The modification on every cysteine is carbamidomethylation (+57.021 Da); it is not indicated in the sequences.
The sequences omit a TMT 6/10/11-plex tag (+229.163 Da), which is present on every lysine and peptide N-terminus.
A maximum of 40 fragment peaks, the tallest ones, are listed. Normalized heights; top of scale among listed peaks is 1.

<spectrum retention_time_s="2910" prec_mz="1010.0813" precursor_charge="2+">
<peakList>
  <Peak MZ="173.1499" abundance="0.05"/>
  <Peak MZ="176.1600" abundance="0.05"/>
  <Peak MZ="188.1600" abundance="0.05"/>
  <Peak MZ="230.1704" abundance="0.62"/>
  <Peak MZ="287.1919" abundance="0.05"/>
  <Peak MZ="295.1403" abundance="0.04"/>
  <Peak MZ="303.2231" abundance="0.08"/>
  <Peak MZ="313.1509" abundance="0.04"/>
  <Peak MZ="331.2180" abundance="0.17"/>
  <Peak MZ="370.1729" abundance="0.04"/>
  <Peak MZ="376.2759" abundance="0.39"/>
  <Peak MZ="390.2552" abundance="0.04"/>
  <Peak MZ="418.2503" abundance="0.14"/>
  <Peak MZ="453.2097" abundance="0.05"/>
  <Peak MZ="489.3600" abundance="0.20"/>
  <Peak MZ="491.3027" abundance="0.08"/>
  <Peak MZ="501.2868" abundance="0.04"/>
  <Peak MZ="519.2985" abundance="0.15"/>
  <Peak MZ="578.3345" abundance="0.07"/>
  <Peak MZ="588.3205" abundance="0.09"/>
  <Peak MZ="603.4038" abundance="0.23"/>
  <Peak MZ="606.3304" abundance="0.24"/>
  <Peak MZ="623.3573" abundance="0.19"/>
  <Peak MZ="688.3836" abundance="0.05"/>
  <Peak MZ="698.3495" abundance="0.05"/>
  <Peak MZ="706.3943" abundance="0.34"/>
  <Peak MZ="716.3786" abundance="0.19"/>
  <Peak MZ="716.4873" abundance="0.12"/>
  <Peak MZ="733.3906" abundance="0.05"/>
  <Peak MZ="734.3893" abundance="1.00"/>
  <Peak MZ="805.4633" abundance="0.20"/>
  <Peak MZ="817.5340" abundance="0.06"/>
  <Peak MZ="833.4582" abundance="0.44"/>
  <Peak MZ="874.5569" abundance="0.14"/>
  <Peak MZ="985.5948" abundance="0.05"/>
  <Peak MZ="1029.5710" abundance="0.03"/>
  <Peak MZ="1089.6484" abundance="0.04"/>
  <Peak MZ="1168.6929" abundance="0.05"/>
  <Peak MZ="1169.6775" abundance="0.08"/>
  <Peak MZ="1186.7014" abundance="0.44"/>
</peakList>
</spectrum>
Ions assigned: 376.2759 [y1], 489.3600 [y2], 603.4038 [y3], 716.4873 [y4], 817.5340 [y5], 874.5569 [y6], 1089.6484 [y8], 1186.7014 [y9], 331.2180 [b1], 418.2503 [b2], 519.2985 [b3], 606.3304 [b4], 734.3893 [b5], 833.4582 [b6], 985.5948 [y7-NH3], 1168.6929 [y9-H2O], 1169.6775 [y9-NH3], 501.2868 [b3-H2O], 588.3205 [b4-H2O], 716.3786 [b5-H2O], 303.2231 [a1], 390.2552 [a2], 491.3027 [a3], 578.3345 [a4], 706.3943 [a5], 805.4633 [a6], 295.1403 [PSQ-H2O internal], 313.1509 [PSQ internal], 370.1729 [PSQG internal], 230.1704 [cleaved tag]
Ranked matches:
1) TSTSQVPSQGTLNLK (0.99)
Modifications: only the fixed ones
Chemical formula: C81[13C]8H153N21[15N]2O29
Mass error: +3.3 ppm
Explained intensity: 90%
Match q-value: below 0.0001
Source protein: Nascent polypeptide-associated complex subunit alpha, muscle-specific form (Naca, P70670)
Location: 179-193
Species: Mus musculus
Neutral mass: 2018.148 Da

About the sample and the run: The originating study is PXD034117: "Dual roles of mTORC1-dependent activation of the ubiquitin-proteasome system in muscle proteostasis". Derived from Mus musculus. Sample conditions: material: skeletal muscle. The protein sample was treated with trypsin for digestion. The data come from Q Exactive HF.